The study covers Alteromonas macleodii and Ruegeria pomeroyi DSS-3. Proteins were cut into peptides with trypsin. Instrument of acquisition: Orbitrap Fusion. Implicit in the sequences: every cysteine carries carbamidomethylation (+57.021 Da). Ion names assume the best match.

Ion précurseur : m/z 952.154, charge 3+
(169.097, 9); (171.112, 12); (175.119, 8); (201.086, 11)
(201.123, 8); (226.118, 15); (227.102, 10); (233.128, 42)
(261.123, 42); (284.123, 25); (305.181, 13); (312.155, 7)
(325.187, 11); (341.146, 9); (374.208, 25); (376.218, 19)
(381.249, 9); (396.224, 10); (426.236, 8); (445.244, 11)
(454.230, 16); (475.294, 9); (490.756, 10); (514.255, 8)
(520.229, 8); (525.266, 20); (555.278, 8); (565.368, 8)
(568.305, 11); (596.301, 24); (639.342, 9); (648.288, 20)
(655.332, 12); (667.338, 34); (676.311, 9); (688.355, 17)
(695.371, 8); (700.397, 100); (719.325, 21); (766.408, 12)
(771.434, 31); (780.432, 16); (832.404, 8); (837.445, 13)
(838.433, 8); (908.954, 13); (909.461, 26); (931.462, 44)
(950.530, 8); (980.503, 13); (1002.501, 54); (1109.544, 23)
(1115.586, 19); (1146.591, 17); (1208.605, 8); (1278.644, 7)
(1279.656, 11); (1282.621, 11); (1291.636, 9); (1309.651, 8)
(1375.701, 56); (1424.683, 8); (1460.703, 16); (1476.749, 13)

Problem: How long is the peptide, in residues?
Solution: Length: 30 residues.

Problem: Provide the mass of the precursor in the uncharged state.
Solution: First m/z − 1.00728, then × 3: 2853.440 Da.

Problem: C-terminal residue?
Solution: That is lysine (K).

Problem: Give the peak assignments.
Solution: 169.097: internal PA, 171.112: b2+, 201.086: internal EA, 201.123: y2-NH3+, 226.118: internal APG, 233.128: internal PY-CO, 261.123: internal PY, 284.123: internal PAD, 305.181: y3+, 325.187: internal PGAV, 341.146: internal PADG, 374.208: internal PYL, 376.218: y4+, 396.224: internal PGAVA, 426.236: a5+, 445.244: internal PYLA, 454.230: b5+, 525.266: internal PADGLA, 676.311: internal PYLACA, 688.355: y14++, 695.371: b8+, 700.397: y8+, 766.408: b9+, 771.434: y9+, 837.445: b10+, 931.462: y10+, 950.530: b11+, 1002.501: y11+, 1115.586: y12+, 1278.644: y13+, 1279.656: b14+, 1375.701: y14+, 1476.749: y15+

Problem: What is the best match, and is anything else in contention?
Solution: AVPADGLAAAIEAEVTPYLACAPGAVASAK, probability 90%
Likely also present: IGVDDQDPETVLPEFLEQIAGAGCQR/3 at m/z 953.12, with 175.119: y1+, 520.229: y4+, 648.288: y6+, 719.325: y7+, 832.404: y8+, 1282.621: b12+